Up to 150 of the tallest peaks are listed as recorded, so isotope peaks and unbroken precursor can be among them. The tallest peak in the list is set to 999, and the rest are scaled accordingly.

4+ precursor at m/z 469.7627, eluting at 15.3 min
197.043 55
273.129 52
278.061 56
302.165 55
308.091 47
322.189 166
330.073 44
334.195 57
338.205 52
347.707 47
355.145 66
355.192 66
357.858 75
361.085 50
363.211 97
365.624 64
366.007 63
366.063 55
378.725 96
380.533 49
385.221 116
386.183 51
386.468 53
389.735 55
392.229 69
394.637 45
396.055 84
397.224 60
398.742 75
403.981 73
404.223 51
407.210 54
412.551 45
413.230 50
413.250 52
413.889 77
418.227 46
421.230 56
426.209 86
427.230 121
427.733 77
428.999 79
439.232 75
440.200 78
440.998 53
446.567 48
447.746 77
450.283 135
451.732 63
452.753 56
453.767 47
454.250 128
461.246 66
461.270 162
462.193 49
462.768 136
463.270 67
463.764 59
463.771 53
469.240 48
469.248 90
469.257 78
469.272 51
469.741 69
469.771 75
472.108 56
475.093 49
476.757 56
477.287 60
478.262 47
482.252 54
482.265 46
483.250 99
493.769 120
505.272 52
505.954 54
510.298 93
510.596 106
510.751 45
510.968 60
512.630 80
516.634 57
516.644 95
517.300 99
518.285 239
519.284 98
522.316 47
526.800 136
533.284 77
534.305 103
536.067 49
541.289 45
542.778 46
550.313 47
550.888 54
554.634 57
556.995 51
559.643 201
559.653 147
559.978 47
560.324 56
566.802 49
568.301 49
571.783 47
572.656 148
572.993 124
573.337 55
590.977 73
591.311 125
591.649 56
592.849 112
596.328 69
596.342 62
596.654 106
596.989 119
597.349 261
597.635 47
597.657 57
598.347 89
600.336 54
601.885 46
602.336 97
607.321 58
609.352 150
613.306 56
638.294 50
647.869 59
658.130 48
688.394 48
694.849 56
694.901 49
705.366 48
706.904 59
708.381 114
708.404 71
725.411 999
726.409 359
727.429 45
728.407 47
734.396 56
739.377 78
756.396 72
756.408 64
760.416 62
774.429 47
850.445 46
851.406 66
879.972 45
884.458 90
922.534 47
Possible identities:
- AQEVRKENPVQFKFR [near certain]
Chemical formula: C84H134N26O23
Monoisotopic mass: 1875.0115 Da
Error: +5.4 ppm
Explained intensity: 30%
Cleavages seen: 9 of 14
Observed mass: 1875.022 Da
Order taken from the database: V4-E7, P9-V10, F14-R15
Peak annotations:
| m/z | ion |
|---|---|
| 322.189 | y2 |
| 347.707 | b6-H2O^2+ |
| 363.211 | y5^2+ |
| 385.221 | internal EVR |
| 404.223 | y6-NH3^2+ |
| 421.230 | b7^2+ |
| 427.230 | b11^3+ |
| 439.232 | internal NPVQ |
| 450.283 | y3 |
| 452.753 | y7-NH3^2+ |
| 461.270 | y7^2+ |
| 469.240 | internal KENP |
| 516.634 | y12^3+ |
| 518.285 | y8^2+ |
| 559.643 | y13^3+ |
| 559.978 | y13^3+ M+1 |
| 597.349 | y4 |
| 598.347 | y4 M+1 |
| 602.336 | y14^3+ |
| 705.366 | b12-NH3^2+ |
| 708.381 | y5-NH3 |
| 725.411 | y5 |
| 726.409 | y5 M+1 |

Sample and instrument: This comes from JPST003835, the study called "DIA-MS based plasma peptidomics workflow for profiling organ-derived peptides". The sample material stems from Mus musculus. Was there a digestion step? No, the peptides were measured without protease treatment. The spectra were recorded on timsTOF HT.